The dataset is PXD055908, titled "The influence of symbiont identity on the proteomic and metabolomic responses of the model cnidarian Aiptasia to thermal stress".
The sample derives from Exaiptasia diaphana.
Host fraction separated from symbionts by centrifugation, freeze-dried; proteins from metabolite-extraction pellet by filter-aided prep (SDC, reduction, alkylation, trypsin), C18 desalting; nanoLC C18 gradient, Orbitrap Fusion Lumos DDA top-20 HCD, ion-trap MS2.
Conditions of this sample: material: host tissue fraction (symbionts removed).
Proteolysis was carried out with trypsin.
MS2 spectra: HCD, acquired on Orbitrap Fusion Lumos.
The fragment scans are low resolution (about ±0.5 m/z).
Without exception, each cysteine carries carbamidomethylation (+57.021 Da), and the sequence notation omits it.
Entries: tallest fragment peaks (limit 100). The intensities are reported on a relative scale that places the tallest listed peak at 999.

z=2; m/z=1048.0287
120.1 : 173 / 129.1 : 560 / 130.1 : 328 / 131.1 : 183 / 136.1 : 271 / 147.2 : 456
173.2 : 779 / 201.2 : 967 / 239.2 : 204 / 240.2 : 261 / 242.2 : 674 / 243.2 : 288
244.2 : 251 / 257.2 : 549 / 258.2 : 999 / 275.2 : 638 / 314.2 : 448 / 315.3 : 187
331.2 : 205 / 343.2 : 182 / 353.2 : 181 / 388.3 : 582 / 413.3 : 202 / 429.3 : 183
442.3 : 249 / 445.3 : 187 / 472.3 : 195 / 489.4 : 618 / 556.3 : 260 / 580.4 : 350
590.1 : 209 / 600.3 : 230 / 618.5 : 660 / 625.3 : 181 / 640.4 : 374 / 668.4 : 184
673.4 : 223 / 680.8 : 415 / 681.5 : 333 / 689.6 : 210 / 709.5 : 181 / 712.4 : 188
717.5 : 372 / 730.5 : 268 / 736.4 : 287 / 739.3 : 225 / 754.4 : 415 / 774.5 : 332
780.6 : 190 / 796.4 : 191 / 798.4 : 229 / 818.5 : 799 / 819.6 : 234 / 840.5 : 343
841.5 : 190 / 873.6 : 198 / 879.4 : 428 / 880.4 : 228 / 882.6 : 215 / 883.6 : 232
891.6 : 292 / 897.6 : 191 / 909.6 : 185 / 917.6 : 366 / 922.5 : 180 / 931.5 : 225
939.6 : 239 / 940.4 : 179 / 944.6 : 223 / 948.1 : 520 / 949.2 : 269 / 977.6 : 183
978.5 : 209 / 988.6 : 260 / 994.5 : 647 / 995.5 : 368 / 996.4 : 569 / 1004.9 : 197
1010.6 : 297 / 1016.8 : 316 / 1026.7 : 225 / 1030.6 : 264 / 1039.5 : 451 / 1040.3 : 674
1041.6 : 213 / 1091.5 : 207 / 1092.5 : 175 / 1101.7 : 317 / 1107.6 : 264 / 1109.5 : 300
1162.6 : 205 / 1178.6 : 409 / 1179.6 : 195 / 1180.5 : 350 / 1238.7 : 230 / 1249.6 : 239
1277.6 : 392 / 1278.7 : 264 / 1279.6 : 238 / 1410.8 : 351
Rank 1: SLLQNEGDDLAVTVETLQK plus a sodium ion in place of a proton (+21.982 Da), site not determined, strong, 90%
Measured neutral mass: 2094.043 Da
Explained peaks:
147.2  y1
173.2  a2
201.2  b2
257.2  y2-H2O
275.2  y2
314.2  b3
388.3  y3
442.3  b4
472.3  y4-NH3
489.4  y4
556.3  b5
618.5  y5
668.4  b6-NH3
717.5  y6
818.5  y7
819.6  y7 iso1
879.4  b8
880.4  b8 iso1
891.6  y16^2+
917.6  y8
948.1  y17^2+
988.6  y9
994.5  b9
995.5  b9 iso1
1004.9  y18^2+
1101.7  y10
1107.6  b10
1178.6  b11
1179.6  b11 iso1
1249.6  a12
1277.6  b12
1278.7  b12 iso1
1410.8  y13